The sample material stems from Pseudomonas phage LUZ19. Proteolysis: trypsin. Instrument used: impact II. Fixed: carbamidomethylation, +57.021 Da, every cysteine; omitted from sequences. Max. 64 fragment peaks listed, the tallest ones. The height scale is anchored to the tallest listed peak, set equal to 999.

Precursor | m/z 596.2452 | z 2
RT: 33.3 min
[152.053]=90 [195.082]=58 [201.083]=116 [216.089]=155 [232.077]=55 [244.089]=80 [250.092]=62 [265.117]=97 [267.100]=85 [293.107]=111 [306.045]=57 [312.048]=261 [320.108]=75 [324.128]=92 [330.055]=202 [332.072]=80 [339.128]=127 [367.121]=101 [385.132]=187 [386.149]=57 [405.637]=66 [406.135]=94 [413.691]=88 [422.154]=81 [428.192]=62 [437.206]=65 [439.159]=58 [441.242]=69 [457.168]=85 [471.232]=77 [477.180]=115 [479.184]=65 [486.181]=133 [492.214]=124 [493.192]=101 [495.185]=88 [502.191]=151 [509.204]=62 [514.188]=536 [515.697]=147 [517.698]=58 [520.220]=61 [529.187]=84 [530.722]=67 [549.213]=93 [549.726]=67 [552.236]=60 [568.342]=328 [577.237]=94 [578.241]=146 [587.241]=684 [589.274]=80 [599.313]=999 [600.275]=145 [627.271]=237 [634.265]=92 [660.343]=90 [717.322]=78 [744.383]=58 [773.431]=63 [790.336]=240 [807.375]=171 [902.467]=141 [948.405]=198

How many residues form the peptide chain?
The peptide is 11 residues long.

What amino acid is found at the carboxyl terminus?
G = glycine.

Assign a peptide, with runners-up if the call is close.
QDGTYLGHEDG - near certain, 99%

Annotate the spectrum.
320.108 is y3 | 324.128 is internal GHE | 385.132 is b4-NH3 | 439.159 is y4-H2O | 457.168 is y4 | 471.232 is internal YLGH | 492.214 is b9-H2O++ | 514.188 is y5 | 549.726 is b10-H2O++ | 587.241 is parent-H2O++ | 627.271 is y6 | 717.322 is b7-H2O | 790.336 is y7 | 948.405 is y9